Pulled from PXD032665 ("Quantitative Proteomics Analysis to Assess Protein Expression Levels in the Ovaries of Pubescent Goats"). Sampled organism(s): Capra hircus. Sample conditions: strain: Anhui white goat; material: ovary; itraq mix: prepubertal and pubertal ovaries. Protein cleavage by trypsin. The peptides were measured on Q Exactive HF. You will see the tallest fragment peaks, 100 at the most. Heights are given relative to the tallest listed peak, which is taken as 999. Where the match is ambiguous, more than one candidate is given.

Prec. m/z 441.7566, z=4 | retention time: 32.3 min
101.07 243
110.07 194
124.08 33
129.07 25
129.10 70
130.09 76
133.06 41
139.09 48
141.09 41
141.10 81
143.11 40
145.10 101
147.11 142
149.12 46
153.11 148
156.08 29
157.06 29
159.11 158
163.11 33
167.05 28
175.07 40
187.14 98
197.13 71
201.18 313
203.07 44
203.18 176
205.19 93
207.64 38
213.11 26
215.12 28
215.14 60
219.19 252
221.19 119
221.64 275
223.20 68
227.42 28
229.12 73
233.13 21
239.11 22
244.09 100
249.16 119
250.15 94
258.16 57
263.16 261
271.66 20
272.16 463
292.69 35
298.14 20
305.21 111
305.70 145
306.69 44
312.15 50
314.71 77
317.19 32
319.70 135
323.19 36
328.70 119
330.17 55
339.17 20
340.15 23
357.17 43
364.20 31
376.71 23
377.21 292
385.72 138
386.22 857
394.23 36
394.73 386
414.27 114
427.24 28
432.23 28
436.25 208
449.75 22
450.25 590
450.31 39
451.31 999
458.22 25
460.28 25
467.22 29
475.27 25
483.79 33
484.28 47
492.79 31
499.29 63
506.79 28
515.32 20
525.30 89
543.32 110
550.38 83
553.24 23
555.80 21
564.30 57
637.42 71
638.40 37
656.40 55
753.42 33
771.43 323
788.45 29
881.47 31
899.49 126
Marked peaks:
101.07 immonium Q
110.07 immonium H
175.07 internal DS-CO
203.07 internal DS
221.64 b1 2+
229.12 internal LN[Deamidated]
244.09 internal N[Deamidated]Q
263.16 b2-H2O 2+
272.16 b2 2+
305.21 cleaved tag
312.15 internal TLN[Deamidated]-H2O
319.70 b3-H2O 2+
328.70 b3 2+
330.17 internal TLN[Deamidated]
357.17 internal LN[Deamidated]Q
377.21 b4-H2O 2+
386.22 b4 2+
414.27 a1
450.25 b5 2+
451.31 y1
458.22 internal TLN[Deamidated]Q
506.79 b6 2+
515.32 a2
525.30 b2-H2O
543.32 b2
550.38 y2
564.30 b7 2+
637.42 y3
656.40 b3
753.42 b4-H2O
771.43 b4
881.47 b5-H2O
899.49 b5
Sequence: [iTRAQ8plex]-HTLN[Deamidated]QIDSVK[iTRAQ8plex]
P(correct): 99%
PTMs: an iTRAQ 8-plex tag on the N-terminus, deamidation on N4 and an iTRAQ 8-plex tag on K10 | Monoisotopic mass: 1763.0039 Da | Precursor error: -3.7 ppm | Explained intensity: 57% | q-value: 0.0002 | Neutral mass: 1762.997 Da